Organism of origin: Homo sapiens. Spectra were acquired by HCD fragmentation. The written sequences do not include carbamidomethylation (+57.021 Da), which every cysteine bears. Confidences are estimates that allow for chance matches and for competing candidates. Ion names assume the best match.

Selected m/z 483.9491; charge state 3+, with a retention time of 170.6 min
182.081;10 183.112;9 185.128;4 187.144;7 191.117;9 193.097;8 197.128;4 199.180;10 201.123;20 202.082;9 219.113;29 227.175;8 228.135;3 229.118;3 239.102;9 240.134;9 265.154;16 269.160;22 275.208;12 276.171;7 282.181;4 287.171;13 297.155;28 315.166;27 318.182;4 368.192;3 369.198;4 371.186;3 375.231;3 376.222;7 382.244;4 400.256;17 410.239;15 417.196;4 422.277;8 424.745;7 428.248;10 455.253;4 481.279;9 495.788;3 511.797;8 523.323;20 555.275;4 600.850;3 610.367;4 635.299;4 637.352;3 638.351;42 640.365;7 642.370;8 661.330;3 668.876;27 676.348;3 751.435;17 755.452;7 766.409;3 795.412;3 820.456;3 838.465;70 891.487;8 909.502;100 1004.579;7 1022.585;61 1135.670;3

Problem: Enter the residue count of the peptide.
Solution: Length: 14 residues.

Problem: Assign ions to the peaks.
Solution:
m/z 909.502: y8
m/z 838.465: y7
m/z 1022.585: y9
m/z 638.351: y5
m/z 297.155: b4-H2O
m/z 668.876: y13 2+
m/z 315.166: b4
m/z 523.323: y4
m/z 201.123: int. SI
m/z 400.256: a5
m/z 751.435: y6
m/z 410.239: b5-H2O
m/z 287.171: a4
m/z 275.208: y2
m/z 199.180: int. IL-CO
m/z 428.248: b5
m/z 202.082: int. GGS
m/z 183.112: int. SI-H2O
m/z 511.797: y9 2+
m/z 227.175: int. IL
m/z 891.487: y8-H2O
m/z 422.277: y3
m/z 640.365: y12 2+
m/z 1004.579: y9-H2O
m/z 376.222: y6 2+
m/z 276.171: int. FK
m/z 455.253: y8 2+
m/z 185.128: int. LA
m/z 417.196: int. SLDT
m/z 229.118: int. LD
m/z 1135.670: y10
m/z 228.135: b3
m/z 820.456: y7-H2O

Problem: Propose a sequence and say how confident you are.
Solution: IGGSILASLDTFKK
Chance of being right: 99%

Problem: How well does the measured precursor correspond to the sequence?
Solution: The expected m/z is 483.9486, making the error +1.1 ppm.

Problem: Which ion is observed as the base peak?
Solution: m/z 909.502 is assigned as y8, that is, the last 8 residues (ASLDTFKK), charge 1+.